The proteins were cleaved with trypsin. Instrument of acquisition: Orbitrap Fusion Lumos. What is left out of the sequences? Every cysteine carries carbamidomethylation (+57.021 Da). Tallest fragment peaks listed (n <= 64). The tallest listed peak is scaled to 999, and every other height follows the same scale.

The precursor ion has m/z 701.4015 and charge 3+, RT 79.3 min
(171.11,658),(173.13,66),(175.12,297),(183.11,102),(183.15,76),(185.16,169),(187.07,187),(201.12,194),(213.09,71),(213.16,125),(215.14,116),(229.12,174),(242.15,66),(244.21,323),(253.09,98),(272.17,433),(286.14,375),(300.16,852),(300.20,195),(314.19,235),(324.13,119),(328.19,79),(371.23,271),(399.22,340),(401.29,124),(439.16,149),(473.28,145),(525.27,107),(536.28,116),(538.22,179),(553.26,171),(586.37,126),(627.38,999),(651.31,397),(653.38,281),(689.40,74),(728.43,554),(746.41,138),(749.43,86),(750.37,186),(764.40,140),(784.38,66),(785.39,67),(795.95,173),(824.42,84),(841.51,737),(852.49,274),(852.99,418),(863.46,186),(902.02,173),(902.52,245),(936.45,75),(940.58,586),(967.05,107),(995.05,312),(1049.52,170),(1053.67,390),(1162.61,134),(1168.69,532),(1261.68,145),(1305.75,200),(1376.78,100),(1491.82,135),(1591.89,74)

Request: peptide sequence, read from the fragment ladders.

The neutral mass is 2101.183 Da for the 3+ precursor at m/z 701.4015.

y series, C-terminal end first, starting from the mass of water plus a proton (19.018):
y1 175.12: +156.10 = R
y3 401.29: +226.17 = a gap consistent with L/I + L/I
y5 627.38: +226.09 = perhaps E + P (order unknown)
y6 728.43: +101.05 = T
y7 841.51: +113.08 = L/I
y8 940.58: +99.07 = V
y9 1053.67: +113.09 = L/I
y10 1168.69: +115.02 = D
y11 1305.75: +137.06 = H
y12 1376.78: +71.03 = A
y13 1491.82: +115.04 = D
Final y -> MH+: 610.37 = a gap, not read here

b series, read from the N-terminus, starting from a proton (1.007):
b2 171.11: +170.10 = perhaps A + V, or G + L/I (order unknown)
b3 300.16: +129.05 = E
b4 399.22: +99.06 = V
b 1049.52: +650.30 = a gap, not read here
b 1162.61: +113.09 = L/I
b 1261.68: +99.07 = V

The complement of y 1491.82 lies 212.16 from b 399.22: perhaps L/I + V (order unknown)

So far the sequence reads [170.10 Da]EV[212.16 Da]DAHDLVLT[226.09 Da][226.17 Da]R, with masses in place of the unread parts. Any L could be I.

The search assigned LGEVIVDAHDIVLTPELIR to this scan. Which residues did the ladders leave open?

LG weighs 170.106, for the gap of 170.10.
IV weighs 212.152, for the gap of 212.16.
PE weighs 226.095, for the gap of 226.09.
LI weighs 226.168, for the gap of 226.17.
The whole peptide comes to 2101.178 Da, against 2101.183 measured.

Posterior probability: 99%
Peak annotations: y1 = 175.12 | y3 = 401.29 | y5 = 627.38 | y5++ = 314.19 | y6 = 728.43 | y7 = 841.51 | y8 = 940.58 | y9 = 1053.67 | y10 = 1168.69 | y11 = 1305.75 | y11++ = 653.38 | y12 = 1376.78 | y13 = 1491.82 | y13++ = 746.41 | y14++ = 795.95 | y15++ = 852.49 | y16++ = 902.02 | y18++ = 995.05 | b2 = 171.11 | b3 = 300.16 | b4 = 399.22 | b10 = 1049.52 | b10++ = 525.27 | b11 = 1162.61 | b12 = 1261.68 | a4 = 371.23 | int(VI-CO) = 185.16 | int(GE) = 187.07 | int(EV-CO) = 201.12 | int(VI) = 213.16 | int(LT) = 215.14 | int(EV) = 229.12 | int(HD) = 253.09 | int(GEV) = 286.14 | int(DAH) = 324.13 | int(IVD) = 328.19 | int(DAHD) = 439.16 | y15++ 13C = 852.99 | y16++ 13C = 902.52